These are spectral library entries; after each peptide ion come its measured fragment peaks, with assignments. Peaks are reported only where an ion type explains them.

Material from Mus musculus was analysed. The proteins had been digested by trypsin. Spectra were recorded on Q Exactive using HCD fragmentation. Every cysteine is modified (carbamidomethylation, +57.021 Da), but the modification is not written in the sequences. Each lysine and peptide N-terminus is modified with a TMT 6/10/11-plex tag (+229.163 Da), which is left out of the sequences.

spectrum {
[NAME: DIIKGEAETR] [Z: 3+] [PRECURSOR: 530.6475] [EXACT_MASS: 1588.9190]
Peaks
1) 102.06: 66 (imm E)
2) 112.09: 70 (imm R-NH3)
3) 158.09: 130 (y1-NH3)
4) 175.12: 369 (y1)
5) 230.17: 633 (whole tag)
6) 258.16: 45 (y2-H2O)
7) 259.14: 95 (y2-NH3)
8) 276.17: 999 (y2)
9) 345.20: 376 (b1)
10) 430.29: 82 (a2)
11) 458.28: 155 (b2)
12) 464.82: 144 (b4^2)
13) 476.25: 125 (y4)
14) 493.33: 91 (b5^2)
15) 510.29: 36 (y7^2)
16) 557.85: 384 (b6^2)
17) 566.83: 50 (y8^2)
18) 571.37: 92 (b3)
19) 593.37: 235 (b7^2)
20) 623.37: 143 (y9^2)
21) 657.89: 267 (b8^2)
22) 662.31: 84 (y6)
}
Confidence: 99%

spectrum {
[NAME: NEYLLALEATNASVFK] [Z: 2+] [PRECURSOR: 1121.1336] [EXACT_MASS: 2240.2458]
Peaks
1) 120.08: 72 (imm F)
2) 230.17: 999 (whole tag)
3) 316.22: 60 (a1)
4) 344.21: 257 (b1)
5) 376.28: 661 (y1)
6) 445.26: 189 (a2)
7) 473.26: 619 (b2)
8) 523.34: 536 (y2)
9) 608.32: 52 (a3)
10) 622.42: 64 (y3)
11) 636.32: 535 (b3)
12) 709.45: 63 (y4)
13) 721.41: 94 (a4)
14) 732.38: 68 (b4-NH3)
15) 749.40: 452 (b4)
16) 862.49: 339 (b5)
17) 894.53: 52 (y6)
18) 933.53: 345 (b6)
19) 1195.65: 62 (y9)
}
Confidence: 99%

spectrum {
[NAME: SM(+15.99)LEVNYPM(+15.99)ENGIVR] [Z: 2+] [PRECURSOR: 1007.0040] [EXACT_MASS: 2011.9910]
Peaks
1) 136.08: 64 (imm Y)
2) 158.09: 73 (y1-NH3)
3) 175.12: 555 (y1)
4) 230.17: 857 (whole tag)
5) 257.16: 145 (y2-NH3)
6) 274.19: 68 (y2)
7) 285.16: 62 (int(NGI))
8) 289.21: 356 (a1)
9) 317.20: 623 (b1)
10) 400.24: 538 (b2-CH4SO)
11) 444.29: 117 (y4)
12) 464.24: 136 (b2)
13) 513.32: 364 (b3-CH4SO)
14) 541.31: 99 (y5-NH3)
15) 549.33: 62 (a3)
16) 558.34: 527 (y5)
17) 577.32: 69 (b3)
18) 642.37: 999 (b4-CH4SO)
19) 687.38: 95 (y6)
20) 706.36: 180 (b4)
21) 741.43: 353 (b5-CH4SO)
22) 805.43: 73 (b5)
23) 855.48: 574 (b6-CH4SO)
24) 867.47: 545 (y8-CH4SO)
25) 919.47: 155 (b6)
26) 975.00: 258 (parent-CH4SO^2)
27) 1018.54: 419 (b7-CH4SO)
28) 1030.53: 176 (y9-CH4SO)
29) 1082.54: 85 (b7)
30) 1144.57: 260 (y10-CH4SO)
31) 1243.64: 207 (y11-CH4SO)
32) 1372.69: 146 (y12-CH4SO)
33) 1485.77: 90 (y13-CH4SO)
}
Confidence: 99%